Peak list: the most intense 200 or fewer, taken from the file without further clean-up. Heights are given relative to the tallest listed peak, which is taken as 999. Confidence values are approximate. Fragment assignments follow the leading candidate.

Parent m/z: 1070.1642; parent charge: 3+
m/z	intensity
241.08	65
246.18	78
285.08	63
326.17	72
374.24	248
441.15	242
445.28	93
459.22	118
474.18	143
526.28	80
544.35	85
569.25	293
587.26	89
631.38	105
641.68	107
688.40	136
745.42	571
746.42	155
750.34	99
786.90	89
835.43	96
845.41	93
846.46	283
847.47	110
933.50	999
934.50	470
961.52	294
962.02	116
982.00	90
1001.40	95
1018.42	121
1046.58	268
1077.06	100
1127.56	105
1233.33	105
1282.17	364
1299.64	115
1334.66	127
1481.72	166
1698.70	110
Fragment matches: y11 = 933.50 | y9 = 745.42 | y10 = 846.46 | y12 = 1046.58 | y4 = 374.24 | y15 = 1481.72 | y9 M+1 = 746.42 | y8 = 688.40 | y14 = 1334.66 | b9 = 1018.42 | y10 M+1 = 847.47 | y7 = 631.38 | b9-17 = 1001.40 | y5 = 445.28 | y6 = 544.35 | y2 = 246.18
Candidate sequences:
1) FNVGEDC(cam)PVFDGLFEFC(cam)QLSTGGSVAGAVK selected as M+1 (strong, 90%)
Chemical formula: C142H211N35O46S2
Bond coverage: 13 of 29
From protein: Histone deacetylase 2 (HDAC2, Q92769)
Position in protein: 95-124
Measured neutral mass: 3207.471 Da (M+1 peak)

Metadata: The sample derives from Homo sapiens. The proteins were cleaved with trypsin. The technique used to fragment the peptides was HCD.